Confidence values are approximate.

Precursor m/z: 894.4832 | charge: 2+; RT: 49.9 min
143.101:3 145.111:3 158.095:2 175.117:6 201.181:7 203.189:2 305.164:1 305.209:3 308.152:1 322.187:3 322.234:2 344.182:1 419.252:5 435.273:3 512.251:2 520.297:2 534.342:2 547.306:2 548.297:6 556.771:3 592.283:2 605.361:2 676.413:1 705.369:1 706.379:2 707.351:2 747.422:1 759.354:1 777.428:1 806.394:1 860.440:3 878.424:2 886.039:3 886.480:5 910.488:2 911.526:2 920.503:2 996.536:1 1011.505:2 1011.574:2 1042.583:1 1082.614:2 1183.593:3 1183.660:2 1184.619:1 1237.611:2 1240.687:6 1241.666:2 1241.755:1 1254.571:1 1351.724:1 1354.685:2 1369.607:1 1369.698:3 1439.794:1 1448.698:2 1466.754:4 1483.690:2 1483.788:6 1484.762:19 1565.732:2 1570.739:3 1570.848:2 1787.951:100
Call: [iTRAQ8plex]-NEGTATYAAAVLFR [high]
Calculated mass: 1786.9521 Da
Precursor error: -0.1 ppm
Intensity explained: 23%
Bond coverage: 11 of 13
Protein's organism: Homo sapiens
Precursor neutral mass: 1786.952 Da
Order not shown by the fragments: T6-A8
Annotated peaks:
175.117: y_1
322.187: y_2
435.273: y_3
534.342: y_4
676.413: y_6
1011.574: y_9
1082.614: y_10
1183.660: y_11
1240.687: y_12
1369.698: y_13
419.252: b_1
548.297: b_2
706.379: b_4
1183.593: b_9
1466.754: b_12
158.095: y_1-NH3
305.164: y_2-NH3
1351.724: y_13-H2O
860.440: b_6-H2O
1237.611: b_10-NH3
520.297: a_2

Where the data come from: The sample comes from Homo sapiens. The sample: strain: Calu-3; material: cells. Digestion was done with trypsin. The data come from TripleTOF 5600.